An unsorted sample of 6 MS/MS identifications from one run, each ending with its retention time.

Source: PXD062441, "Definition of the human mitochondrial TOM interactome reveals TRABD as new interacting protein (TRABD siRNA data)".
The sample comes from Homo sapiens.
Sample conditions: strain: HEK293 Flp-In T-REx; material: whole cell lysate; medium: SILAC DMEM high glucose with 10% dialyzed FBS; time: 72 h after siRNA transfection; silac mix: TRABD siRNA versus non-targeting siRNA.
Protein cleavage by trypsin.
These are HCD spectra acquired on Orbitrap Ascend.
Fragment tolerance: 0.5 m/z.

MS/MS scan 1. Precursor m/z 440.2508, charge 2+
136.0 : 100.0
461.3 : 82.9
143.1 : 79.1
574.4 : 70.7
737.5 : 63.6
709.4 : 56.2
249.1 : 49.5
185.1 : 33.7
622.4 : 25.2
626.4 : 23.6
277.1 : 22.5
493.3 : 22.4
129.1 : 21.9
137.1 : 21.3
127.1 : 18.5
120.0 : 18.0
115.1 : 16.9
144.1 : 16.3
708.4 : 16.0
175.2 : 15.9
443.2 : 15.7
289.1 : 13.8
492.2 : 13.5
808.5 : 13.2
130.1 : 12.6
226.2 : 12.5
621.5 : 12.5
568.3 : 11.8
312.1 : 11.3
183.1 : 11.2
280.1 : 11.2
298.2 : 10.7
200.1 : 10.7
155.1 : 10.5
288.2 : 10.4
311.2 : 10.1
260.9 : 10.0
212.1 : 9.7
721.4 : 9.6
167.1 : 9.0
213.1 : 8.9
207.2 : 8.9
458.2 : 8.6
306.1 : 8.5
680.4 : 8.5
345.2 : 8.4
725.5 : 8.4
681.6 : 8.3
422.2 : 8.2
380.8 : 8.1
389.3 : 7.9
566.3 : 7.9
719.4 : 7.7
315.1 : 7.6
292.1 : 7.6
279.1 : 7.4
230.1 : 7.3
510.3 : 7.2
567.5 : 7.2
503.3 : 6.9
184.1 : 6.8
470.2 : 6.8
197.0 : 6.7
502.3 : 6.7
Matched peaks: 185.1 y1 +R(+10), 298.2 y2 +I, 461.3 y3 +Y, 574.4 y4 +I, 737.5 y5 +Y, 808.5 y6 +A, 143.1 b2 +AA, 306.1 b3 +Y, 167.1 y1-18, 443.2 y3-18, 719.4 y5-18, 115.1 a2, 136.0 imm Y
Best match: AAYIYIR(+10)
Estimated probability: 99%
Retention time: 37.2 min

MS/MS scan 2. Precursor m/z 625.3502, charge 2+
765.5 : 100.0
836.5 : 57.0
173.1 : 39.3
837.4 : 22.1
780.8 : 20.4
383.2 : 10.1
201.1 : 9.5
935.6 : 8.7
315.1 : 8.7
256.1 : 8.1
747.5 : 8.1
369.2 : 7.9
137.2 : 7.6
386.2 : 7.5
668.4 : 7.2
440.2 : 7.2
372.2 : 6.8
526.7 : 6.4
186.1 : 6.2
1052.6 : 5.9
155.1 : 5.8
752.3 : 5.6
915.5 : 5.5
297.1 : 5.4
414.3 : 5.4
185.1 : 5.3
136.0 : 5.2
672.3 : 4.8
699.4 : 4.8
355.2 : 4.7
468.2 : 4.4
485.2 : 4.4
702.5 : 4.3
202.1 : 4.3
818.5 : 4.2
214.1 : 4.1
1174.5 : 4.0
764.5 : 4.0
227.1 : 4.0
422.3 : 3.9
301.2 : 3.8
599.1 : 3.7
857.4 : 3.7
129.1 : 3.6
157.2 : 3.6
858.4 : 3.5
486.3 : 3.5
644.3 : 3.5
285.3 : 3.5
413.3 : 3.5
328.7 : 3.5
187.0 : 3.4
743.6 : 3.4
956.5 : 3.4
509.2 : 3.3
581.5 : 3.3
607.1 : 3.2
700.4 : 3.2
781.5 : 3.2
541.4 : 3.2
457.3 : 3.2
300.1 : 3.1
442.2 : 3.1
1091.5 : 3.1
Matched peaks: 185.1 y1 +R(+10), 668.4 y5, 765.5 y6 +P, 383.2 y6(2+), 836.5 y7 +A, 935.6 y8 +V, 201.1 b2 +LS, 315.1 b3 +N, 414.3 b4 +V, 485.2 b5 +A, 747.5 y6-18, 297.1 b3-18, 173.1 a2, 457.3 a5, 837.4 y7+i
Best match: LSNVAPPC(cam)ILR(+10)
Estimated probability: 99%
Retention time: 49.5 min

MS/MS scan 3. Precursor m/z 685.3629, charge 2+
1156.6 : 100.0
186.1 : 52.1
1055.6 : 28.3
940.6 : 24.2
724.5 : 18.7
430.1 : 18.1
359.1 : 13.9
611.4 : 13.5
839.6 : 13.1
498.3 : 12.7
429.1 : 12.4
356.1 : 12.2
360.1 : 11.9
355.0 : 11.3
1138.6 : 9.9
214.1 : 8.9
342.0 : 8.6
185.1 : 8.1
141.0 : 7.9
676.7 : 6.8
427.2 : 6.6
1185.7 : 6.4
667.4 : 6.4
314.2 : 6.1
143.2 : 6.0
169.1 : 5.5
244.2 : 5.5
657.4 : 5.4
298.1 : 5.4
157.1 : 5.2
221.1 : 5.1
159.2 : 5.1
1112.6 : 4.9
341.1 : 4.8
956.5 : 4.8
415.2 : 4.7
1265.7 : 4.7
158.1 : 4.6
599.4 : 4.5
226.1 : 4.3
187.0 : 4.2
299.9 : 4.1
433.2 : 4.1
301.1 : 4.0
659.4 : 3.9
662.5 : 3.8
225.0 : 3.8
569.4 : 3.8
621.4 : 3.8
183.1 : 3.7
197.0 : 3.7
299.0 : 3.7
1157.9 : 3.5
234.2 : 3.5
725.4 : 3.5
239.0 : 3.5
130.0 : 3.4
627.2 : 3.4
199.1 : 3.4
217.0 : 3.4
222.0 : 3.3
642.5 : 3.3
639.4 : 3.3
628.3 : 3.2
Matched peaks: 185.1 y1 +R(+10), 314.2 y2 +E, 427.2 y3 +L, 498.3 y4 +A, 611.4 y5 +L, 724.5 y6 +I, 839.6 y7 +D, 940.6 y8 +T, 1055.6 y9 +D, 1156.6 y10 +T, 214.1 b2 +NV, 430.1 b4 +TD, 1185.7 b11, 1138.6 y10-18, 197.0 b2-17, 298.1 b3-17, 186.1 a2, 725.4 y6+i
Best match: NVTDTDILALER(+10)
Estimated probability: 99%
Retention time: 53.6 min

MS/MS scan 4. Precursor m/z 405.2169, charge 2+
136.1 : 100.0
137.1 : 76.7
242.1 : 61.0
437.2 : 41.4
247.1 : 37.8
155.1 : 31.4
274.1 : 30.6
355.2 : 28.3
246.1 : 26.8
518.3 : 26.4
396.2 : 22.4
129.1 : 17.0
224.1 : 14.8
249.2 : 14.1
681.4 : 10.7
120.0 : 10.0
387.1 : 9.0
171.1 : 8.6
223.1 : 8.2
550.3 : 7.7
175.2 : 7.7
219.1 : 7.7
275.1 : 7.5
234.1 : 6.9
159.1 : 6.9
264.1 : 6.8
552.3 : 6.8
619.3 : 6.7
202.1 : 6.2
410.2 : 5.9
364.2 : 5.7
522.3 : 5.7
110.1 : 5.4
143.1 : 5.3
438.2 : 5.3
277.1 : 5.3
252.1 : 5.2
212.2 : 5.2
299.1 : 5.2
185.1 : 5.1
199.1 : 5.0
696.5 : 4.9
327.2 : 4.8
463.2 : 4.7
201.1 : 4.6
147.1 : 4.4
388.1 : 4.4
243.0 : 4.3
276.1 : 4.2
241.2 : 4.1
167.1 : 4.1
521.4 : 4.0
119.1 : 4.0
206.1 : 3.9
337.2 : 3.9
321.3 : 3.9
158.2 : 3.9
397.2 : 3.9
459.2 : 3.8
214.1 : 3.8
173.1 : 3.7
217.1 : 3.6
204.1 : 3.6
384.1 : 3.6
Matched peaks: 155.1 y1 +K(+8), 242.1 y2 +S, 355.2 y3 +I, 327.2 b2 +YY, 384.1 b3 +G, 224.1 y2-18, 337.2 y3-18, 437.2 b4-18, 550.3 b5-18, 299.1 a2, 396.2 p-18(2+), 438.2 b4-18+i
Best match: YYGAISK(+8)
Estimated probability: 98%
Retention time: 21.5 min

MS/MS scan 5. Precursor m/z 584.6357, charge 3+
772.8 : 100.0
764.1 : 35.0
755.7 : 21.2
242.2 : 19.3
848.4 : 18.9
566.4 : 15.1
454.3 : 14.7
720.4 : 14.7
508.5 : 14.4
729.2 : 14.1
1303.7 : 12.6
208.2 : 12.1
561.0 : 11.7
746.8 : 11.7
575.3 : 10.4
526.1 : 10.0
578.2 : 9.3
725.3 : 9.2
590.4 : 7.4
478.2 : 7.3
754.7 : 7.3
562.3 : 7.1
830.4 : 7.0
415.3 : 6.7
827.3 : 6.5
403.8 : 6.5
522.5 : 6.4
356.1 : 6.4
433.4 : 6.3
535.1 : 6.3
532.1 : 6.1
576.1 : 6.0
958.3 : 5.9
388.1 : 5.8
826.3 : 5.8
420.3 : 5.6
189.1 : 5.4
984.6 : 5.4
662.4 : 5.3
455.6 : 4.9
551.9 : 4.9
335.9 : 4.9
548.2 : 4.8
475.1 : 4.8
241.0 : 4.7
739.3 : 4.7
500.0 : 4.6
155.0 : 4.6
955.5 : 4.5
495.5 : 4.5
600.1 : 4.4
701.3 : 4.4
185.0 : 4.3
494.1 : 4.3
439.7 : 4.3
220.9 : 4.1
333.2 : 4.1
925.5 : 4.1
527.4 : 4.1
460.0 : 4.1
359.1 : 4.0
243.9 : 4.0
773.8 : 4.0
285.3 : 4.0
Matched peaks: 242.2 y2 +SK(+8), 454.3 y4 +PD, 590.4 y5 +K(+8), 848.4 y7 +EE, 984.6 y8 +K(+8), 729.2 y12(2+), 772.8 y13(2+) +S, 561.0 y14(3+) +K(+8), 208.2 b2 +AK(+8), 755.7 b13(2+), 701.3 y6-18, 720.4 y12-18(2+), 764.1 y13-18(2+), 508.5 b9-18(2+), 746.8 b13-18(2+)
Best match: AK(+8)SEENTK(+8)EEK(+8)PDSK(+8)
Estimated probability: 99%
Retention time: 9.8 min

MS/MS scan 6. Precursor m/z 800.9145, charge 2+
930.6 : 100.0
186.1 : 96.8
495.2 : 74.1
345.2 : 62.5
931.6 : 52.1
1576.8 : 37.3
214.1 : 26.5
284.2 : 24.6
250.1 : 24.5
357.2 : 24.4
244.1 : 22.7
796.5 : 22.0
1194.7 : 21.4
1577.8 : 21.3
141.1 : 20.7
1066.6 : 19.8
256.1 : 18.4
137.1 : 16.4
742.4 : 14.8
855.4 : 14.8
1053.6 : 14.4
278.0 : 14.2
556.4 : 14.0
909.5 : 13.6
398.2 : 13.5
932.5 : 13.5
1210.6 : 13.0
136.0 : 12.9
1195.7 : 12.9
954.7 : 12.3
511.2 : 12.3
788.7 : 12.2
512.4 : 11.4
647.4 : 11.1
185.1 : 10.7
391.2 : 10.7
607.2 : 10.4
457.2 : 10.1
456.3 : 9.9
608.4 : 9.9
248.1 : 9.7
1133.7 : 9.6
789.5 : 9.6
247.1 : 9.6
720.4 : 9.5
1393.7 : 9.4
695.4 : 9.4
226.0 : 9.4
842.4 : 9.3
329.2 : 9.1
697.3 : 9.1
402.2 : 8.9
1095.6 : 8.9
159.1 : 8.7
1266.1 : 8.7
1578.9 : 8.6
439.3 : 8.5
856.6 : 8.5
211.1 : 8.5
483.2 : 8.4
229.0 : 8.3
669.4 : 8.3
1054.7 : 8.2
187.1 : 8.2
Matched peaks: 398.2 y3 +WGK(+8), 495.2 y4 +P, 608.4 y5 +I, 695.4 y6 +S, 796.5 y7 +T, 909.5 y8 +L, 1095.6 y9 +W, 1210.6 y10 +D, 278.0 b2 +NY, 391.2 b3 +L, 137.1 y1-18, 250.1 a2, 136.0 imm Y, 159.1 imm W
Best match: NYLDWLTSIPWGK(+8)
Estimated probability: 99%
Retention time: 72.2 min